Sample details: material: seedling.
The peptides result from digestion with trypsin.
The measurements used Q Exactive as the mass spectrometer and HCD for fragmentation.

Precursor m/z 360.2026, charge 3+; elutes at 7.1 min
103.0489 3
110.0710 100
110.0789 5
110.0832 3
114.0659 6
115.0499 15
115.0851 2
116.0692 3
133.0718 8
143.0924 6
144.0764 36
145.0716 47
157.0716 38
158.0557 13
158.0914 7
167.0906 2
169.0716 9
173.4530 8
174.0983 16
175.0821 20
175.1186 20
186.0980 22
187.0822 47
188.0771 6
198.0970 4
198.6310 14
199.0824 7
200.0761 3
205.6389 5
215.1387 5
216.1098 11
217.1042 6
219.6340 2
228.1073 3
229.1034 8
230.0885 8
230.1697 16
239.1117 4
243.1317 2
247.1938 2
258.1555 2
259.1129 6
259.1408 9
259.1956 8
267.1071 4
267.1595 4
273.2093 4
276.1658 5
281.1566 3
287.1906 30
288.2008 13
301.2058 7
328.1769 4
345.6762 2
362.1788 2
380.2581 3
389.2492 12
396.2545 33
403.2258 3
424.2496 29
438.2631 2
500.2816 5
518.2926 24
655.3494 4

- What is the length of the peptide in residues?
  A total of 7 residues.

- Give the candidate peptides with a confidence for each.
  [TMT6plex]-GHHELTR (prob. 99%)

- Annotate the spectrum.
  y1 at 175.1186, y2 at 276.1658, y3 at 389.2492, y4 at 518.2926, y5 at 655.3494, y5 2+ at 328.1769, b1 at 287.1906, b2 at 424.2496, b3 2+ at 281.1566, b4 2+ at 345.6762, y1-NH3 at 158.0914, y2-H2O at 258.1555, y2-NH3 at 259.1408, y4-H2O at 500.2816, a1 at 259.1956, a2 at 396.2545, Imm-H at 110.0710, intact tag at 230.1697

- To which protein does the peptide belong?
  ATP-dependent zinc metalloprotease FTSH 12, chloroplastic (FTSH12, Q9SAJ3), residues 118 to 124.

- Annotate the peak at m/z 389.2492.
  The peak at m/z 389.2492 is assigned to y3, which represents the last 3 residues (LTR), charge 1+.

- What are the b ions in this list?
  b1, b2, b3 and b4.